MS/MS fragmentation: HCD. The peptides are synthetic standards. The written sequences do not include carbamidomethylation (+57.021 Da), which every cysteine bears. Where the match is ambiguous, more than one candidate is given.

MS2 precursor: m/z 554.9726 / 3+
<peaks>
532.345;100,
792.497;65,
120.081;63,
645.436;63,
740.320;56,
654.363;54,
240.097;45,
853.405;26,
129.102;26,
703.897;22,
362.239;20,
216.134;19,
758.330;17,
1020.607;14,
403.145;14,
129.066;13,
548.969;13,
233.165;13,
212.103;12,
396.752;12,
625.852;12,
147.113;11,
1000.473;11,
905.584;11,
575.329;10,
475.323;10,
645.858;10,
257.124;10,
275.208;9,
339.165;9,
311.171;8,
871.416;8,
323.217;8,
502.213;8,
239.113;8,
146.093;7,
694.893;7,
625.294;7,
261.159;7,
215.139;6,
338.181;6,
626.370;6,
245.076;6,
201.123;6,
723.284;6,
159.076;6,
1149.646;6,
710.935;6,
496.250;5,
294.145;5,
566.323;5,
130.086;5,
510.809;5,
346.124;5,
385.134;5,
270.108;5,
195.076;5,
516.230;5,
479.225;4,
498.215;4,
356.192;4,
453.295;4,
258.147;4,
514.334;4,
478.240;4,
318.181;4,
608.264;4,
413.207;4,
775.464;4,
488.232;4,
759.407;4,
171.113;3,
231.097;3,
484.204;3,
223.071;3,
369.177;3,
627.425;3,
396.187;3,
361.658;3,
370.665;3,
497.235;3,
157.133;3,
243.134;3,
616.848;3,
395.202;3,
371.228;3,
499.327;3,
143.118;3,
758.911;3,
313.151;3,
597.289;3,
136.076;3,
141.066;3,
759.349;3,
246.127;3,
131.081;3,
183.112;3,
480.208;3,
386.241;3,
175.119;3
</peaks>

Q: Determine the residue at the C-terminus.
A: K, that is, lysine.

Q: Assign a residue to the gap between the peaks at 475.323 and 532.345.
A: Measured gap 57.022 versus residue mass 57.021: a match to glycine (G).

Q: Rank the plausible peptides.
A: QQVGTEDIFLGLSKK
P(correct): 0.99

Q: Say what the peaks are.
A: y5+ at 532.345, y7+ at 792.497, Imm-F at 120.081, b7-H2O+ at 740.320, y12++ at 654.363, b2-NH3+ at 240.097, b8-H2O+ at 853.405, y1-H2O+ at 129.102, y13++ at 703.897, y3+ at 362.239, internal-SK at 216.134, b7+ at 758.330, y9+ at 1020.607, internal-GTED at 403.145, precursor-H2O+++ at 548.969, internal-IF-CO at 233.165, y7++ at 396.752, y11++ at 625.852, y1+ at 147.113, b9-H2O+ at 1000.473, y8+ at 905.584, y10++ at 575.329, y4+ at 475.323, b2+ at 257.124, y2+ at 275.208, b3-NH3+ at 339.165, b8+ at 871.416, y6++ at 323.217, b2-H2O+ at 239.113, y13-H2O++ at 694.893, b6-H2O+ at 625.294, internal-IF at 261.159, b3-H2O+ at 338.181, internal-ED at 245.076, internal-LS at 201.123, internal-GT at 159.076, y10+ at 1149.646, b5-H2O+ at 496.250, y10-H2O++ at 566.323, y1-NH3+ at 130.086, y9++ at 510.809, internal-TED at 346.124, b3+ at 356.192, y8++ at 453.295, y5-H2O+ at 514.334, internal-FLG at 318.181, y7-NH3+ at 775.464, y14-NH3++ at 759.407, internal-LG at 171.113, internal-TE at 231.097, b4-NH3+ at 396.187, b5-NH3+ at 497.235, y11-H2O++ at 616.848, b4-H2O+ at 395.202, internal-LGLS at 371.228, internal-LG-CO at 143.118, b14++ at 758.911, internal-GT-H2O at 141.066, internal-GT-CO at 131.081, internal-LS-H2O at 183.112, internal-GLSK at 386.241

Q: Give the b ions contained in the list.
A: b2, b3, b7, b8 and b14.

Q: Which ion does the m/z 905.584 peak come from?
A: The ion y8+ gives the peak at m/z 905.584; it corresponds to the last 8 residues (IFLGLSKK), charge 1+.